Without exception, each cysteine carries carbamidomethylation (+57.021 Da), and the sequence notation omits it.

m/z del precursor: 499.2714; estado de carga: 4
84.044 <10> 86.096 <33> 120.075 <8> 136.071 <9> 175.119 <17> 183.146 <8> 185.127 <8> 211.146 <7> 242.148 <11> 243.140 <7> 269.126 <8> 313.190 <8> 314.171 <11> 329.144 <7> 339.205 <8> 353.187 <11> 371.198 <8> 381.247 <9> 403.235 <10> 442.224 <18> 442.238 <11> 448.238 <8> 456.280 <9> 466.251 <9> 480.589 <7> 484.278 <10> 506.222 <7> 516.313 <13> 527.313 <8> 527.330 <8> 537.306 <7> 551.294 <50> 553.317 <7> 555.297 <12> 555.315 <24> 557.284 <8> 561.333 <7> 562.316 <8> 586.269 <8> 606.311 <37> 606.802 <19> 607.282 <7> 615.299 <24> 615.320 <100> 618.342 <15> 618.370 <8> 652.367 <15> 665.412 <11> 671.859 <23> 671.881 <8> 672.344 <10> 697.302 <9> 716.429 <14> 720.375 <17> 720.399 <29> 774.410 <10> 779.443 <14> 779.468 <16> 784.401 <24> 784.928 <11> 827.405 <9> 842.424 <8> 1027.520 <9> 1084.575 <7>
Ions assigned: 175.119 -> y(1) +R, 403.235 -> y(3) +VE, 516.313 -> y(4) +L, 774.410 -> y(6) +EE, 551.294 -> y(9)(2+) +GNR, 615.320 -> y(10)(2+) +Q, 671.859 -> y(11)(2+) +I, 448.238 -> y(11)(3+), 720.375 -> y(12)(2+) +P, 480.589 -> y(12)(3+), 784.401 -> y(14)(2+) +GA, 185.127 -> b(2) +LA, 314.171 -> b(3) +E, 484.278 -> b(5) +IG, 555.315 -> b(6) +A, 652.367 -> b(7) +P, 1027.520 -> y(8)-NH3, 606.311 -> y(10)-H2O(2+), 606.802 -> y(10)-NH3(2+), 537.306 -> b(6)-H2O, 456.280 -> a(5), 211.146 -> internal PI, 242.148 -> internal IQ, 339.205 -> internal PIQ, 84.044 -> E-H2O immonium, 86.096 -> L/I immonium
Sequences that fit:
1. LAEIGAPIQGNREELVER (99%)
Calculated monoisotopic mass: 1993.0593 Da
Explained intensity: 56%
Source protein: Splicing factor 3B subunit 2 (SF3B2, Q13435)
Location: 36-53
Measured neutral mass: 1993.056 Da

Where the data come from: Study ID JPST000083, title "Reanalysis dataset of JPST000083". Taxonomy: Homo sapiens. Experimental condition: strain: 414C2 induced pluripotent stem cell line; material: cells. The protease used was trypsin. The experiment used TripleTOF 5600 as its mass spectrometer.